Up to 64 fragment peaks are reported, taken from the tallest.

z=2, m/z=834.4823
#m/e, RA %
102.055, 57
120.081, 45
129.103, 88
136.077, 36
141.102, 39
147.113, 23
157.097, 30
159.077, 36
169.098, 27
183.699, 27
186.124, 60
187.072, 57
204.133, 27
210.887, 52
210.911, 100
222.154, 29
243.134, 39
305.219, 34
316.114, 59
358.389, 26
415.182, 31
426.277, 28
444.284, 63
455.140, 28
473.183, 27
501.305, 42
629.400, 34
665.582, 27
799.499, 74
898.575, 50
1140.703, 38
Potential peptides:
#1 VGEEIEIVGIK[Carbamidomethyl]PTVK [75%]
Measured neutral mass: 1666.950 Da
Peak annotations:
Imm-E: 102.055
a2: 129.103
y1: 147.113
b2: 157.097
internal GEE: 316.114
b4: 415.182
y4-18: 426.277
y4: 444.284
y5: 629.400
y7: 799.499
y8: 898.575
y10: 1140.703

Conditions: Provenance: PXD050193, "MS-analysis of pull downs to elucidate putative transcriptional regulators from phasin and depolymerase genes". Sample from Cupriavidus necator H16. Experimental condition: strain: Re2058/pCB113 (derived from H16); material: promoter pull-down eluate from crude protein extract; medium: mineral salts medium with canola oil and urea; treatment: promoter DNA pull-down. Protease used: trypsin. MS/MS acquired on Q Exactive HF. The software merged each recognised isotope cluster into one peak at charge 1.